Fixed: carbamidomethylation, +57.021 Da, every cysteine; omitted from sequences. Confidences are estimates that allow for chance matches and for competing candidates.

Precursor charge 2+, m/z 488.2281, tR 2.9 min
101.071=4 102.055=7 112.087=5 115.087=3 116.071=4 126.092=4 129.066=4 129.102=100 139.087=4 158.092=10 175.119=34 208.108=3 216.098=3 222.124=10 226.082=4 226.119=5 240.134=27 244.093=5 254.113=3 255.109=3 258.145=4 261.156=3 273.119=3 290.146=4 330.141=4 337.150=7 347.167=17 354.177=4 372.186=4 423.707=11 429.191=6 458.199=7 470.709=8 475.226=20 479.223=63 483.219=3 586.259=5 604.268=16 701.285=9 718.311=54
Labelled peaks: precursor-H2O++ (479.223) | y6 (718.311) | y1 (175.119) | b2-H2O (240.134) | y4 (475.226) | y3 (347.167) | y5 (604.268) | y7++ (423.707) | y1-NH3 (158.092) | y6-NH3 (701.285) | a1 (102.055) | y4-NH3 (458.199) | y5-H2O (586.259) | imm R-NH3 (112.087) | int. NE (244.093) | b3-H2O (354.177) | y2 (290.146) | imm Q (101.071) | b3 (372.186) | y3-NH3 (330.141) | b2 (258.145) | int. NE-H2O (226.082) | y2-NH3 (273.119) | int. NE-CO (216.098) | b4-H2O (483.219)
Assignment: EKNEQGDR
Certainty: firm, 99%
Formula: C37H62N14O17
Theoretical neutral mass: 974.4417 Da
Mass error: -0.1 ppm
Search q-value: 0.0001
Taxon: Brugia malayi

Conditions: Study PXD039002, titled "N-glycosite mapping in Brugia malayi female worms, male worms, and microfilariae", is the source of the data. Sample: Brugia malayi. Sample details: material: whole worms; time: adult male; treatment: PNGase F deglycosylation in 18O water; extract: total tryptic peptides (no enrichment). Cleaved with trypsin. The experiment used Q Exactive as its mass spectrometer.